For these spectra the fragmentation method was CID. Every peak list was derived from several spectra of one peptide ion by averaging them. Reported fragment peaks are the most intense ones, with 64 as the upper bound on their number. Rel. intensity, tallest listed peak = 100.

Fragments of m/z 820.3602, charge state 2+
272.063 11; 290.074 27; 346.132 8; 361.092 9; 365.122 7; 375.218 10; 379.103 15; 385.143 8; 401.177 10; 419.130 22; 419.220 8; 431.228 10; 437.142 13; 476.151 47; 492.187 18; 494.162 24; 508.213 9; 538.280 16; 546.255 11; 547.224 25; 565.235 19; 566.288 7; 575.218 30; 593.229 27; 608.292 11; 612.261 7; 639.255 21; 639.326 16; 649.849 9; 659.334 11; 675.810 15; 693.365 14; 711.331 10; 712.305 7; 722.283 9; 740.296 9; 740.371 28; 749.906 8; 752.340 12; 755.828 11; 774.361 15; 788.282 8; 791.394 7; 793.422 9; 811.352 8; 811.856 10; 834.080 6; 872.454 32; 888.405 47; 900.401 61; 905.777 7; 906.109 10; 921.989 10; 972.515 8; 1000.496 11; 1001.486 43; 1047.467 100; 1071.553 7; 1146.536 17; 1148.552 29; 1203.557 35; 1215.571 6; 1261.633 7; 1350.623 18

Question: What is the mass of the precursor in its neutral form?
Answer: The value is 1638.706 Da, the product of (m/z − 1.00728) and 2.

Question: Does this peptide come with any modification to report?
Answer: Yes, record carbamidomethylation on C2 and carbamidomethylation on C7.

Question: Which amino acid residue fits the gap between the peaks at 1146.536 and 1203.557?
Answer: Gap 57.021: glycine (G), residue mass 57.021.

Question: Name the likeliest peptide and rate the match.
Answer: EC(cam)FGVFC(cam)TTYDLK
Match probability: 99%
Alternative assignments: none found

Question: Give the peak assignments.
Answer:
y3: 375.218
y4: 538.280
y5: 639.326
y6: 740.371
y7: 900.401
y8: 1047.467
y9: 1146.536
y10: 1203.557
y11: 1350.623
y11²⁺: 675.810
y12²⁺: 755.828
b2: 290.074
b3: 437.142
b4: 494.162
b5: 593.229
b6: 740.296
b2-H2O: 272.063
b3-H2O: 419.130
b4-H2O: 476.151
b5-H2O: 575.218
b6-H2O: 722.283
a5: 565.235
a6: 712.305
internal C(cam)FG: 365.122
internal VFC(cam)T: 508.213

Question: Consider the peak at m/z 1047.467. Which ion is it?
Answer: The signal at m/z 1047.467 corresponds to y8, namely the last 8 residues (FCTTYDLK), charge 1+.